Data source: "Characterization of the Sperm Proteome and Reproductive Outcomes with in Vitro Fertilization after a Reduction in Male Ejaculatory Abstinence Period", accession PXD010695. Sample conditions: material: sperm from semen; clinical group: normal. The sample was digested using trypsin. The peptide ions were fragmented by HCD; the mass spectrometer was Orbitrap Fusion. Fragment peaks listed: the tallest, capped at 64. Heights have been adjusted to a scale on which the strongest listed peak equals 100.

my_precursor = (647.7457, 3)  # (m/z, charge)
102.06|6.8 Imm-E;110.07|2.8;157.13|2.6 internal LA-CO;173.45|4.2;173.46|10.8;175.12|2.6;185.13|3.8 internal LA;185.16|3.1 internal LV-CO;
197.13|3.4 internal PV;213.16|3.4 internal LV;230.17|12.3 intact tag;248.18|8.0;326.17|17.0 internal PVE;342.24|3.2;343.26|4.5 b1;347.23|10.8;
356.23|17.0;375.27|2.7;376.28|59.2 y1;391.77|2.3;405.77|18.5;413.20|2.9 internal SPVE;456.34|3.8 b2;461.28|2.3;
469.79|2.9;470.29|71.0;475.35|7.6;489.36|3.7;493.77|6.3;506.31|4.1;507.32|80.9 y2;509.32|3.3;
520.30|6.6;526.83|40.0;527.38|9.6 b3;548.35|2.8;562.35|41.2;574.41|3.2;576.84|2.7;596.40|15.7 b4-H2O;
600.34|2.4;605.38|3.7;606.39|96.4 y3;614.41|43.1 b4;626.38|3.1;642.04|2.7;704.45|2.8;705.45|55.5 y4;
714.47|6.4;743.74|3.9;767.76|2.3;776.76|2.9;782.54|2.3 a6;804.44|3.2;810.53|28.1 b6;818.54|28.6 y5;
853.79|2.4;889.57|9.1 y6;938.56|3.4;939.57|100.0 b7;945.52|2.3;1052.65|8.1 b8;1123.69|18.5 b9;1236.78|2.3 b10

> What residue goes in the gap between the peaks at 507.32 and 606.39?
The peaks are 99.07 apart, matching valine (V) with residue mass 99.07.

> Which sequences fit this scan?
[TMT6plex]-ILASPVELALVVMK[TMT6plex] 0.99

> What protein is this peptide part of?
UDP-glucose:glycoprotein glucosyltransferase 1 (UGGT1, Q9NYU2), residues 334 to 347.

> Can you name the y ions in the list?
y1, y2, y3, y4, y5 and y6.

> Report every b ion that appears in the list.
b1, b2, b3, b4, b6, b7, b8, b9 and b10.